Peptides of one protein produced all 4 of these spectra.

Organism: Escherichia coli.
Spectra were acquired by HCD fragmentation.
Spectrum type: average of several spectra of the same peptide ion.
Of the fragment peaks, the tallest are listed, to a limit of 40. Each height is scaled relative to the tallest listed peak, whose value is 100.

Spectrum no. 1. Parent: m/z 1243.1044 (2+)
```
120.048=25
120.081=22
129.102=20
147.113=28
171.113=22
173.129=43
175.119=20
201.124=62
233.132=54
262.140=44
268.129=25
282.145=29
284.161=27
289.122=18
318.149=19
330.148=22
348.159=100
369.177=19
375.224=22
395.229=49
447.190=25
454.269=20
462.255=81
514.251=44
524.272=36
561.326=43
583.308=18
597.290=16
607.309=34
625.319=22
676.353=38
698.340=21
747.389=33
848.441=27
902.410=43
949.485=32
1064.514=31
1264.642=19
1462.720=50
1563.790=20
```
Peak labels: 348.159 [b3], 462.255 [y4], 201.124 [b2], 1462.720 [y14], 262.140 [y2], 514.251 [internal PTSID], 173.129 [a2], 561.326 [y5], 676.353 [y6], 747.389 [y7], 949.485 [y9], 1064.514 [y10], 147.113 [y1], 848.441 [y8], 284.161 [b3-CH4SO], 447.190 [internal M[+15.9949]LGE], 120.081 [imm(F)], 171.113 [internal LG], 330.148 [b3-H2O], 375.224 [y3], 454.269 [b5-CH4SO], 129.102 [y1-H2O], 1563.790 [y15], 318.149 [internal M[+15.9949]LG], 583.308 [b6-CH4SO]
Proposed sequence: SLM[+15.9949]LGEAGFTPTSIDTTADVSLDK
Assignment confidence: 0.99

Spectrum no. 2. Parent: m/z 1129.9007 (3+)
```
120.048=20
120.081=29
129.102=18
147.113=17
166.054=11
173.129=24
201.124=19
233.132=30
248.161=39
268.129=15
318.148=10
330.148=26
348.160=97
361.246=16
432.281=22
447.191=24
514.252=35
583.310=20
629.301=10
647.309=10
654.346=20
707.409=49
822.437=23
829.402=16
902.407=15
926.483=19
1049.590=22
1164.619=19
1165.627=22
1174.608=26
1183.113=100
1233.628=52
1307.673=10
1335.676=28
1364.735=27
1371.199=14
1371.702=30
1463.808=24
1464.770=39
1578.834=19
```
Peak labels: 1183.113 [y23^2], 348.160 [b3], 1233.628 [y24^2], 707.409 [y7], 248.161 [y2], 514.252 [internal PTSID], 1371.702 [y27^2 M+1], 120.081 [imm(F)], 1335.676 [y26^2], 1364.735 [y13], 330.148 [b3-H2O], 1174.608 [y23-NH3^2], 173.129 [a2], 1463.808 [y14], 447.191 [internal M[+15.9949]LGE], 822.437 [y8], 432.281 [y4], 1165.627 [y11 M+1], 1049.590 [y10], 654.346 [b7-CH4SO], 583.310 [b6-CH4SO], 1164.619 [y11], 926.483 [y18^2], 201.124 [b2], 1578.834 [y15], 129.102 [y1-H2O], 147.113 [y1], 361.246 [y3], 1371.199 [y27^2], 629.301 [b6-H2O], 647.309 [b6], 318.148 [internal M[+15.9949]LG]
Proposed sequence: SLM[+15.9949]LGEAGFTPTSIDTTADVSLDKVDAGFAITK
Assignment confidence: 0.99

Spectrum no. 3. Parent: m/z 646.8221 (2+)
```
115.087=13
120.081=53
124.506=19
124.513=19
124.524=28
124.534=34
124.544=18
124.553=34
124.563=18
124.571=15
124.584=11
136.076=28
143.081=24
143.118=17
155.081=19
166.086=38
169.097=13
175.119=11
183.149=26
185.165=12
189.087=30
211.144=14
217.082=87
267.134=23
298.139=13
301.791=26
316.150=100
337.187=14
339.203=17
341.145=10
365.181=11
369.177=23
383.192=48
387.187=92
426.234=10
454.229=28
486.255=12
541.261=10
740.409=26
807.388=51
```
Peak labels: 316.150 [b3], 387.187 [b4], 217.082 [b2], 120.081 [imm(F)], 807.388 [y8], 383.192 [internal PGID], 166.086 [y1], 189.087 [a2], 454.229 [internal PGIDA], 267.134 [y2], 369.177 [b4-H2O], 155.081 [internal PG], 298.139 [b3-H2O], 486.255 [b5], 541.261 [internal PGIDAS]
Proposed sequence: SEVAVPGIDASTF
Assignment confidence: 0.99

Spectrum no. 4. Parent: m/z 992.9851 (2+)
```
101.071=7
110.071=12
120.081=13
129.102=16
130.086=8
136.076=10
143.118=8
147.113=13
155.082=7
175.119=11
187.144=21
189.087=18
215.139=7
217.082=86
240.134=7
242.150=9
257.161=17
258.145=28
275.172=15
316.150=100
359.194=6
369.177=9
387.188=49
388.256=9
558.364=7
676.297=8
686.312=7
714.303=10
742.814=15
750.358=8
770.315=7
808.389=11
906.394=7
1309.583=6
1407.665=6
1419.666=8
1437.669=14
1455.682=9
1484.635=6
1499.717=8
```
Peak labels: 316.150 [b3], 217.082 [b2], 387.188 [b4], 258.145 [y2-NH3], 189.087 [a2], 257.161 [y2-H2O], 129.102 [y1-H2O], 275.172 [y2], 147.113 [y1], 120.081 [imm(F)], 369.177 [b4-H2O], 242.150 [internal IQ], 388.256 [y3], 1499.717 [y14], 750.358 [y14^2], 130.086 [y1-NH3], 101.071 [imm(Q)], 906.394 [b9], 558.364 [y5], 155.082 [internal PG], 1484.635 [b15], 359.194 [a4]
Proposed sequence: SEVAVPGIDASTFDGIIQK with a potassium ion in place of a proton (+37.956 Da); the site is not settled
Assignment confidence: 0.99

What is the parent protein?
Peroxiredoxin OsmC (osmC, P0C0L2).

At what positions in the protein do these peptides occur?
SLMLGEAGFTPTSIDTTADVSLDK (65-88), SLMLGEAGFTPTSIDTTADVSLDKVDAGFAITK (65-97), SEVAVPGIDASTF (102-114), SEVAVPGIDASTFDGIIQK (102-120).

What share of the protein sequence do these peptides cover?
36% of the sequence (52 out of 143 residues).